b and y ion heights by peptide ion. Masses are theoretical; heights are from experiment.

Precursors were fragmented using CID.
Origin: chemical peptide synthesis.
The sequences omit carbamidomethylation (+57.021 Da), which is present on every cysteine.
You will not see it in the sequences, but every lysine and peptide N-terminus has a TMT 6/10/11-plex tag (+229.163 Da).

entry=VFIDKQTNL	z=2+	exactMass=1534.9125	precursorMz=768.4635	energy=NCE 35
m/z	интенсивность	отнесение
329.24	18	b1
475.25	1	y4
476.31	14	b2
531.34	10	b5++
589.39	10	b3
595.37	24	b6++
604.35	1	y8++
645.89	24	b7++
702.92	100	b8++
704.42	95	b4
832.51	71	y5
947.54	18	y6
1060.62	14	y7
1061.68	8	b5
1189.73	3	b6
1207.69	36	y8
//

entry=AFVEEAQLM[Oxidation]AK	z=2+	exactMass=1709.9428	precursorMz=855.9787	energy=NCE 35
m/z	интенсивность	отнесение
301.21	38	b1
376.28	54	y1
447.31	62	y2
448.28	46	b2
547.34	69	b3
582.81	15	y8++
594.35	38	y3
676.39	100	b4
707.43	31	y4
805.43	92	b5
835.49	62	y5
876.47	38	b6
906.53	31	y6
1004.53	85	b7
1035.57	31	y7
1117.61	54	b8
1164.61	38	y8
1263.68	31	y9
1264.64	31	b9
1335.68	31	b10
//

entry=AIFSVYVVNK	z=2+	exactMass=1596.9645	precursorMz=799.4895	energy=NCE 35
m/z	интенсивность	отнесение
301.21	43	b1
376.28	29	y1
414.29	56	b2
475.80	3	y6++
490.32	57	y2
561.36	53	b3
589.39	71	y3
592.85	3	y8++
648.39	43	b4
649.39	20	y9++
688.46	51	y4
747.46	61	b5
851.52	100	y5
910.52	50	b6
950.59	24	y6
1009.59	51	b7
1037.62	53	y7
1108.66	42	b8
1184.69	70	y8
1222.70	14	b9
1297.77	34	y9
//

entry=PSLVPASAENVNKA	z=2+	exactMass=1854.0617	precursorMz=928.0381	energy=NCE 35
m/z	интенсивность	отнесение
414.26	16	b2
447.31	3	y2
527.34	49	b3
561.36	8	y3
626.41	67	b4
660.42	4	y4
664.87	1	y11++
721.41	2	y12++
723.46	3	b5
774.47	9	y5
794.50	4	b6
881.53	4	b7
883.51	34	b13++
903.51	5	y6
952.57	2	b8
974.55	4	y7
1061.58	7	y8
1081.61	5	b9
1132.62	3	y9
1195.65	3	b10
1229.67	100	y10
1294.72	3	b11
1328.74	12	y11
1408.76	2	b12
1441.82	2	y12
1528.85	1	y13
//

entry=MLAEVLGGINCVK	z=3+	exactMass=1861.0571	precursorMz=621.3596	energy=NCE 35
m/z	интенсивность	отнесение
188.64	3	y1++
318.19	3	y3++
375.21	21	y4++
376.28	100	y1
431.75	7	y5++
460.27	11	y6++
474.29	27	b2
475.34	39	y2
545.33	6	b3
594.85	9	y9++
635.37	21	y3
659.37	4	y10++
674.37	4	b4
694.89	39	y11++
749.42	40	y4
751.43	3	y12++
773.44	14	b5
862.50	1	y5
886.53	16	b6
919.52	3	y6
943.55	9	b7
976.54	6	y7
1000.57	21	b8
1113.65	10	b9
//

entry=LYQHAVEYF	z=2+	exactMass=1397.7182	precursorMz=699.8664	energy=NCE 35
m/z	интенсивность	отнесение
329.15	4	y2
386.22	18	b4++
421.74	34	b5++
458.19	2	y3
471.27	25	b6++
506.32	2	b2
535.80	100	b7++
557.26	1	y4
617.33	64	b8++
634.38	11	b3
765.36	2	y6
771.44	8	b4
842.47	13	b5
941.54	15	b6
1070.58	4	b7
//

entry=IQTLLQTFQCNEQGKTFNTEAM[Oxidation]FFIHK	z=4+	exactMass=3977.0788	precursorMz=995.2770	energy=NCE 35
m/z	интенсивность	отнесение
313.71	10	y3++
343.25	14	b1
376.28	76	y1
387.25	10	y4++
423.23	5	y8+++
460.78	14	y5++
471.31	14	b2
494.93	14	y10+++
513.33	100	y2
534.30	14	y6++
543.95	5	y11+++
569.82	14	y7++
572.36	19	b3
626.42	62	y3
684.86	10	y9++
685.44	43	b4
715.72	10	y14+++
758.41	14	y15+++
773.49	52	y4
798.53	48	b5
801.42	14	y16+++
815.42	10	y11++
839.44	19	y17+++
865.94	10	y12++
892.78	19	y18+++
920.56	52	y5
926.59	67	b6
935.47	29	y19+++
984.49	24	y20+++
1018.17	19	y21+++
1027.63	29	b7
1044.57	14	y13++
1060.86	19	y22+++
1067.59	24	y6
1073.08	24	y14++
1098.55	19	y23+++
1124.61	67	b15++
1136.25	14	y24+++
1137.11	24	y15++
1138.63	14	y7
1169.93	29	y25+++
1174.70	43	b8
1201.63	43	y16++
1212.62	33	y26+++
1248.67	52	b17++
1258.65	24	y17++
1267.67	14	y8
1302.76	33	b9
1305.69	52	b18++
1338.67	24	y18++
1356.21	19	b19++
1368.72	10	y9
1402.70	10	y19++
1420.74	67	b20++
1456.25	57	b21++
1462.79	10	b10
1482.76	10	y10
1529.77	24	b22++
1576.84	10	b11
1603.31	5	b23++
1647.33	5	y23++
1676.84	14	b24++
1705.88	14	b12
1733.38	19	b25++
1833.94	14	b13
//

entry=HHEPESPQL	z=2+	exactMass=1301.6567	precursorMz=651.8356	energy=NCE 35
m/z	интенсивность	отнесение
260.16	1	y2
357.21	21	y3
365.70	1	b4++
367.23	2	b1
444.25	7	y4
468.72	1	y8++
473.73	5	b6++
504.29	12	b2
522.26	5	b7++
573.29	9	y5
586.29	56	b8++
633.33	100	b3
670.34	30	y6
799.38	3	y7
859.43	14	b5
936.44	3	y8
946.46	23	b6
//

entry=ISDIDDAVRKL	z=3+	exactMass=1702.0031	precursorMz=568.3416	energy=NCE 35
m/z	интенсивность	отнесение
343.25	4	b1
372.77	2	y4++
408.29	100	y5++
430.29	2	b2
465.80	62	y6++
489.36	8	y2
523.31	4	y7++
545.31	33	b3
579.86	27	y8++
607.83	3	b9++
637.37	2	y9++
658.40	6	b4
680.89	13	y10++
773.42	89	b5
888.45	30	b6
959.49	4	b7
//